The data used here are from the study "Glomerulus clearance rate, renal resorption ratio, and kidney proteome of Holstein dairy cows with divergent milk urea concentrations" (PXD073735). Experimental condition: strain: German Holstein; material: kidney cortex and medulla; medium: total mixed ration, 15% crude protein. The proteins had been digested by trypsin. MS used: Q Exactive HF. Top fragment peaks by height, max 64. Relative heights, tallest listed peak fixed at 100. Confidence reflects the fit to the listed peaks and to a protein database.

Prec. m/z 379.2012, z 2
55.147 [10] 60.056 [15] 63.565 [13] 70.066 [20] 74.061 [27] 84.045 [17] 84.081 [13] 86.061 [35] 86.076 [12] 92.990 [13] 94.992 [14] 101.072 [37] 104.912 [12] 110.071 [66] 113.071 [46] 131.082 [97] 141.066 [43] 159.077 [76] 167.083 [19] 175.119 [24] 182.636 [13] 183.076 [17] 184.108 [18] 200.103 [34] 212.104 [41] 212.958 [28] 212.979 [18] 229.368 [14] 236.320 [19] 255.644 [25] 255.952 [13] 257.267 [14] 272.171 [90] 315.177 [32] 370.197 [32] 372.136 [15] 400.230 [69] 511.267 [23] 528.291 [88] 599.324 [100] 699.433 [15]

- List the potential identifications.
  GTAQQPR
Confidence: 99%

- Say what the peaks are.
  599.324 → y5
131.082 → a2
272.171 → y2
528.291 → y4
159.077 → b2
400.230 → y3
141.066 → b2-18
212.104 → b3-18
101.072 → immonium Q
200.103 → int AQ
370.197 → precursor-18(2+)
74.061 → immonium T
175.119 → y1
511.267 → y4-17
70.066 → immonium P
84.045 → immonium Q-17

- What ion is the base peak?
  The m/z 599.324 peak is y5, meaning the last 5 residues (AQQPR), charge 1+.